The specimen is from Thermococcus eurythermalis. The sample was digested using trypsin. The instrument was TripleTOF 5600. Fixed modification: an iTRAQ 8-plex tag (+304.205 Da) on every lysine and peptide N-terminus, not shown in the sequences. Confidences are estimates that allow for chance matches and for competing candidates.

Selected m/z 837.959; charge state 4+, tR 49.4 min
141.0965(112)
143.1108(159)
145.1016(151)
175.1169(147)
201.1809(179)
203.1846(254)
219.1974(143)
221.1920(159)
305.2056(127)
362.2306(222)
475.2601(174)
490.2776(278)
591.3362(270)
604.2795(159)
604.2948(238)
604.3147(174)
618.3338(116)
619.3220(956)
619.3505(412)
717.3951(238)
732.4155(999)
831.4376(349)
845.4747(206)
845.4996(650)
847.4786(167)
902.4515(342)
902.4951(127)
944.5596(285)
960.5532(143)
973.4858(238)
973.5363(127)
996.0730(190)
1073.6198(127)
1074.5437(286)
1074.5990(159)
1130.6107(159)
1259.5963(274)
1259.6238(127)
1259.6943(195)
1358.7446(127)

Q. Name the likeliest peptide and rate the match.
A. GQEILVEGIDKEAVGQTAANIEQATR - 0.99

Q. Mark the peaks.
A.
b4: 732.4155
b3: 619.3220
b5: 845.4996
y7: 831.4376
y8: 902.4515
y10: 1074.5437
b6: 944.5596
b2: 490.2776
a3: 591.3362
y6: 717.3951
y9: 973.4858
b1: 362.2306
b19++: 1259.6943
b13++: 996.0730
y4: 475.2601
y5: 604.3147
b8: 1130.6107
y1: 175.1169
b12++: 960.5532
tag ion: 305.2056
b7: 1073.6198
y12: 1259.6238
b10: 1358.7446

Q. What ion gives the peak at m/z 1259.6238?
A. The peak at m/z 1259.6238 comes from y12, that is, the last 12 residues (GQTAANIEQATR), charge 1+.

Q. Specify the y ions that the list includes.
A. y1, y4, y5, y6, y7, y8, y9, y10 and y12.

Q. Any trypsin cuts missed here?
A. The sequence shows 1: after K11.

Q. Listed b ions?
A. b1, b2, b3, b4, b5, b6, b7, b8, b10, b12, b13 and b19.